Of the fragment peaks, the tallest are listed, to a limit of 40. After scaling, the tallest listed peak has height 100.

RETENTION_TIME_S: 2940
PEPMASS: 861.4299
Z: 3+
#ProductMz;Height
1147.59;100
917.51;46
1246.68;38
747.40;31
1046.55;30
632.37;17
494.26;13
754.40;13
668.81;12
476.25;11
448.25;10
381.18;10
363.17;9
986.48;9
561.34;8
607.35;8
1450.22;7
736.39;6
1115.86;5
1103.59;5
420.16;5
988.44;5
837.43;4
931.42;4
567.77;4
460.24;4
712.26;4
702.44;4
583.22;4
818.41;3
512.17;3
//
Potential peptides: {"EPATLLEYSM[Oxidation]NAVTEGIDAIATTR": "probable, 90%"}
Modified residues: oxidation on M10 | Elemental formula: C110H180N28O41S | Intensity explained: 80% | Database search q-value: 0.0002 | Neutral mass: 2581.268 Da | Order taken from the database: P2-E7, Y8-A12, G16-I17, A21-R24
Labelled peaks: b(4)-H2O at 381.18 | int(SM[Oxidation]NA) at 420.16 | y(4) at 448.25 | b(5)-H2O at 494.26 | y(5) at 561.34 | b(6)-H2O at 607.35 | y(6) at 632.37 | b(7)-H2O at 736.39 | y(7) at 747.40 | b(7) at 754.40 | y(23)+++ at 818.41 | y(9) at 917.51 | b(9)-H2O at 986.48 | y(10) at 1046.55 | y(11) at 1147.59 | y(12) at 1246.68

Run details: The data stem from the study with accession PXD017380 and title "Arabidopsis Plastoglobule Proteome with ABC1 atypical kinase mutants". The biological material was derived from Arabidopsis thaliana. Sample details: strain: Col-0; time: 2.5 weeks growth; medium: soil, 16 hour photoperiod. The digest was prepared with trypsin. Mass spectrometer: Q Exactive.